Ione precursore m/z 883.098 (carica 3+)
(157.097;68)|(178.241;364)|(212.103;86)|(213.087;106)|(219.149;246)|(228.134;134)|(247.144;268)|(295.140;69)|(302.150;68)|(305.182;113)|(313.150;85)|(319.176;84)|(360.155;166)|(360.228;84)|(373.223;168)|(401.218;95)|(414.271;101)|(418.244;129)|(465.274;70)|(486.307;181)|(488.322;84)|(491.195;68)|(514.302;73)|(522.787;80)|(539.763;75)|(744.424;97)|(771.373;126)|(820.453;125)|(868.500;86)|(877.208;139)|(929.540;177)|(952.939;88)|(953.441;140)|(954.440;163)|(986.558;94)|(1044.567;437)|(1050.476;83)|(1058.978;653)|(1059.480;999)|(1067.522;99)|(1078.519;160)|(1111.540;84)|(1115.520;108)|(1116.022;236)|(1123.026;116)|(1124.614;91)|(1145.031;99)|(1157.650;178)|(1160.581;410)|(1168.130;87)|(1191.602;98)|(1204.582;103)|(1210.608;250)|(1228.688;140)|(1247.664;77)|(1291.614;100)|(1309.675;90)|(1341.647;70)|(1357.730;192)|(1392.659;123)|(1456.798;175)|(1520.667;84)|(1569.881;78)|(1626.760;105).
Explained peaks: 305.182 [y3], 954.440 [y8], 1067.522 [y9], 1204.582 [y10], 1291.614 [y11], 1392.659 [y12], 1626.760 [y14], 952.939 [y16 2+], 1058.978 [y18 2+], 1115.520 [y19 2+], 319.176 [b2], 418.244 [b3], 302.150 [b2-NH3], 401.218 [b3-NH3], 514.302 [b4-NH3], 360.155 [int PDF], 360.228 [int FVI], 491.195 [int PDFM], 953.441 [y16 2+ 13C], 1059.480 [y18 2+ 13C], 1116.022 [y19 2+ 13C]
ID: [Carbamyl]-KFVIPDFMSFTSHIDELYESAK
Posterior probability: 55%
Not ruled out: K[Carbamyl]FVIPDFMSFTSHIDELYESAK (35%)
The peaks do not settle the modification site.
Taxon: Homo sapiens

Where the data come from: The biological source of the sample is Homo sapiens. The sample: material: post mortem brain cortex. Protease for the digest: trypsin. How were the spectra acquired? On Orbitrap Fusion Lumos, using HCD.